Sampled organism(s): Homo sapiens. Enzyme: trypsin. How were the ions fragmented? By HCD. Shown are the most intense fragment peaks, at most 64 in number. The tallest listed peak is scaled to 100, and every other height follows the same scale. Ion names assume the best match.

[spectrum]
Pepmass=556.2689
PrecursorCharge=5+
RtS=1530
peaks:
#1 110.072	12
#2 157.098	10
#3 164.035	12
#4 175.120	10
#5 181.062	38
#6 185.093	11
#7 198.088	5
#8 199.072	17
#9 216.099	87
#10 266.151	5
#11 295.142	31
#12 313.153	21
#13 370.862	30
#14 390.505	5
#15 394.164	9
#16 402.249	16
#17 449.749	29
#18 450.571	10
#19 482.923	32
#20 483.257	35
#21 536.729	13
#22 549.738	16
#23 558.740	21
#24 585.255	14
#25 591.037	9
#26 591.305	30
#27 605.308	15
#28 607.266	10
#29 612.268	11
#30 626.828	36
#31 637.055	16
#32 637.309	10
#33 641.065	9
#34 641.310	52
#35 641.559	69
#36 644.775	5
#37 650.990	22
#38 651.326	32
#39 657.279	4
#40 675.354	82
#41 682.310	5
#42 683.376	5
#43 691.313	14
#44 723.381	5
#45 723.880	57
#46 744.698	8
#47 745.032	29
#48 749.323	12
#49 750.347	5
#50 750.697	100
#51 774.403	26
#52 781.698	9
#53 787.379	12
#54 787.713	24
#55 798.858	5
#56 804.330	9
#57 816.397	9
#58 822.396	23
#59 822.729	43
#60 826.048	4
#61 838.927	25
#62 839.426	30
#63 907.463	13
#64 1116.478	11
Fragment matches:
175.12	y1
402.25	y3
266.15	y4^2
449.75	y7^2
370.86	y9^3
591.31	y10^2
626.83	y11^2
675.35	y12^2
450.57	y12^3
723.88	y13^2
482.92	y13^3
774.40	y14^2
838.93	y15^2
907.46	y16^2
605.31	y16^3
650.99	y17^3
750.70	y20^3
822.40	y22^3
216.10	b2
313.15	b3
798.86	b15^2
198.09	b2-H2O
199.07	b2-NH3
295.14	b3-H2O
657.28	b12-H2O^2
157.10	PS-CO internal
185.09	PS internal
612.27	PSQPSD internal
110.07	imm(H)
483.26	y13^3 isotope
651.33	y17^3 isotope
822.73	y22^3 isotope
839.43	y15^2 isotope
Match: SQPSQPSDHHETPPAAPDRNPQ(deam)NIR, probability 50%; or SQPSQPSDHHETPPAAPDRN(deam)PQNIR, probability 45%
Observed mass: 2776.308 Da